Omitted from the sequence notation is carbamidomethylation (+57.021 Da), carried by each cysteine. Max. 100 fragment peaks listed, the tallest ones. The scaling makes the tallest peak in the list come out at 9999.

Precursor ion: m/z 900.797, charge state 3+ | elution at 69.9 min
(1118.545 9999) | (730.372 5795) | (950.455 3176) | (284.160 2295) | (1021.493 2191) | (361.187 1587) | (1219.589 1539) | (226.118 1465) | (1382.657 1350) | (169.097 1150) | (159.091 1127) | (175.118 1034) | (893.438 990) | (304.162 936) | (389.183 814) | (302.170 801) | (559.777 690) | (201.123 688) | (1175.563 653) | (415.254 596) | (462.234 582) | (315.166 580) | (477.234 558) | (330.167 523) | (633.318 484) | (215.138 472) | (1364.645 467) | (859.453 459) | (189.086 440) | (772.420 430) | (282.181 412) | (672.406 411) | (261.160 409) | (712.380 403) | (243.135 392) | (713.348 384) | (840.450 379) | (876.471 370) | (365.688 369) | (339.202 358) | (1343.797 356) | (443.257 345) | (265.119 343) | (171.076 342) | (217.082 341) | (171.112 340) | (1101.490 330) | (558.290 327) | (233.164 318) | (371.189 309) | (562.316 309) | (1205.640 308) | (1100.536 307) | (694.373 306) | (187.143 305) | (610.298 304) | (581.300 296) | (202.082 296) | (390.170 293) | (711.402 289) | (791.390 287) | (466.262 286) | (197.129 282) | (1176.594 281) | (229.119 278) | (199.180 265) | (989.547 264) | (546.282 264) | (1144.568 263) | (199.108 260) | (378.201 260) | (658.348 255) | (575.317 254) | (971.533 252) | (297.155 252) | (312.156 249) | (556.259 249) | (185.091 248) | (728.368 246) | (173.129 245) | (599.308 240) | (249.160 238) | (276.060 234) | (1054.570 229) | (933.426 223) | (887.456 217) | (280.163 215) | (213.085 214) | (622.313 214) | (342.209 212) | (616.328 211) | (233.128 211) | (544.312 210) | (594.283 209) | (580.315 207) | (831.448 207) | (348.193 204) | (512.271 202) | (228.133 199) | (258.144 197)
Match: STLLNSLFLTDIYTPAAYPSVEER [confident, 99%]
Chemical formula: C123H190N28O40
Explained intensity: 60%
Bond coverage: 12 of 23
Ions assigned: {"169.097": "internal PA", "171.076": "b2-H2O+", "171.112": "internal TP-CO", "173.129": "internal SL-CO", "175.118": "y1+", "185.091": "internal PS", "187.143": "internal TL-CO", "189.086": "b2+", "197.129": "internal TL-H2O", "199.108": "internal TP", "201.123": "internal SL", "202.082": "internal NS", "215.138": "internal TL", "217.082": "internal TD", "228.133": "internal LN", "229.119": "internal DI", "233.164": "internal LF-CO", "261.160": "internal LF", "265.119": "internal YT", "284.160": "b3-H2O+", "297.155": "internal LNS-H2O", "302.170": "b3+", "304.162": "y2+", "312.156": "internal LTD-H2O", "315.166": "internal LNS", "330.167": "internal LTD", "348.193": "internal SLF", "378.201": "internal IYT", "415.254": "b4+", "462.234": "internal NSLF", "477.234": "internal FLTD", "512.271": "b5-NH3+", "559.777": "y10++", "610.298": "y11++", "616.328": "b6+", "711.402": "b7-H2O+", "712.380": "b7-NH3+", "859.453": "b8-NH3+", "933.426": "y8-NH3+", "950.455": "y8+", "1021.493": "y9+", "1100.536": "y10-H2O+", "1118.545": "y10+", "1205.640": "b11+", "1219.589": "y11+", "1364.645": "y12-H2O+", "1382.657": "y12+"}

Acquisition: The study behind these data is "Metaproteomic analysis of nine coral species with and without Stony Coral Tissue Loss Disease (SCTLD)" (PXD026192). The digest was prepared with trypsin. MS used: Orbitrap Fusion Lumos.